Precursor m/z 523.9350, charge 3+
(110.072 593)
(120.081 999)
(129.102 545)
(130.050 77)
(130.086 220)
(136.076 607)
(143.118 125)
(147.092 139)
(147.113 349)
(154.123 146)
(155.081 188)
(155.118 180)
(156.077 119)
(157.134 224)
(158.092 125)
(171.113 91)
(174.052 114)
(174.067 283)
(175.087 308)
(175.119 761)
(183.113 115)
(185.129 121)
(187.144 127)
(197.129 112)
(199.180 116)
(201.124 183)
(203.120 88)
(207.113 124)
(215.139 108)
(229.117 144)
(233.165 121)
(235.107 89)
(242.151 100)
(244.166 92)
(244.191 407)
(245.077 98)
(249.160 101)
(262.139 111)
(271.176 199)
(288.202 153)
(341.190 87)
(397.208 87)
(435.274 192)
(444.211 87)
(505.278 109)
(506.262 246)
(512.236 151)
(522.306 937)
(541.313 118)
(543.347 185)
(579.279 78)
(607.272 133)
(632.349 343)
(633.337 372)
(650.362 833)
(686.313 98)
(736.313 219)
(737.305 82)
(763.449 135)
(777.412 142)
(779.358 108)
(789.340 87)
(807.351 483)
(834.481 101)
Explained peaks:
immonium F 120.081
immonium Y 136.076
internal-AL-CO 157.134
y1-NH3 158.092
y1 175.119
b2-NH3 183.113
internal-AL 185.129
internal-SF-CO 207.113
internal-SF 235.107
internal-LQ 242.151
internal-DE 245.077
y2-NH3 271.176
y2 288.202
y3 435.274
b4 444.211
y4-NH3 505.278
y4 522.306
a5 579.279
b5 607.272
y5-H2O 632.349
y5-NH3 633.337
y5 650.362
b6 736.313
y6 763.449
a7 779.358
b7-H2O 789.340
b7 807.351
y7 834.481
Matches:
1. KADEYEALQSFLR	99%
Elemental formula: C70H108N18O23
Monoisotopic mass: 1568.7835 Da
Precursor error: -0.2 ppm
Explained intensity: 55%
Neutral mass: 1568.783 Da
Order taken from the database: K1-E4

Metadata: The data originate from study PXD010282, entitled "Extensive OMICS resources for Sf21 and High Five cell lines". Species in the dataset: Spodoptera frugiperda and Trichoplusia ni. The sample: strain: Sf21; material: cells; extract: tryptic peptides, high pH reversed-phase prefractionated; method: MaxQuant Andromeda peak list, HCD FTMS. Digestion was done with trypsin. Where isotope peaks gave a fragment's charge, it was converted to its singly charged m/z.